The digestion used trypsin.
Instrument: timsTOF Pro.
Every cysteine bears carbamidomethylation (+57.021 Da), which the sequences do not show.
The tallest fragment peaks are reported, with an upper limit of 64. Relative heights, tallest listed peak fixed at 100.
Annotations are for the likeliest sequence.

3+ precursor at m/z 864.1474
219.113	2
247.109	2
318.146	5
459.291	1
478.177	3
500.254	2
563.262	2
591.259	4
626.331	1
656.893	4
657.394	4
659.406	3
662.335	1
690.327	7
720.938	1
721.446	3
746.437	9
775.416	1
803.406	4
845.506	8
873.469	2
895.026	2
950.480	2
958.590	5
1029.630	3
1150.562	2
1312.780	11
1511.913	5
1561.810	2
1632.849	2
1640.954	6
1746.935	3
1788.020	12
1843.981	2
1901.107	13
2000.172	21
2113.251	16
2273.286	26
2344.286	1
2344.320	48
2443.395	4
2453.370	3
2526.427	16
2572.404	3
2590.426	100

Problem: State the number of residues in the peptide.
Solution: It has 25 residues.

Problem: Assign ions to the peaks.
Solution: a2+ 219.113, b2+ 247.109, b3+ 318.146, y5+ 459.291, b4+ 478.177, a5+ 563.262, b5+ 591.259, b6-CH4SO+ 626.331, y14++ 656.893, y14++ M+1 657.394, y7+ 659.406, a6+ 662.335, b6+ 690.327, y15++ 720.938, y8+ 746.437, a7+ 775.416, b7+ 803.406, y9+ 845.506, b16++ 873.469, b8+ 950.480, y10+ 958.590, y11+ 1029.630, b10+ 1150.562, y14+ 1312.780, y16+ 1511.913, b14+ 1561.810, b15+ 1632.849, y17+ 1640.954, y18+ 1788.020, y19+ 1901.107, y20+ 2000.172, y21+ 2113.251, y22+ 2273.286, y23+ 2344.320, y24+ 2443.395, precursor+ 2590.426

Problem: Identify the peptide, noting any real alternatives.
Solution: M[Oxidation]VACIVLFEAKPSVALVSSLAGALK
Match probability: 0.99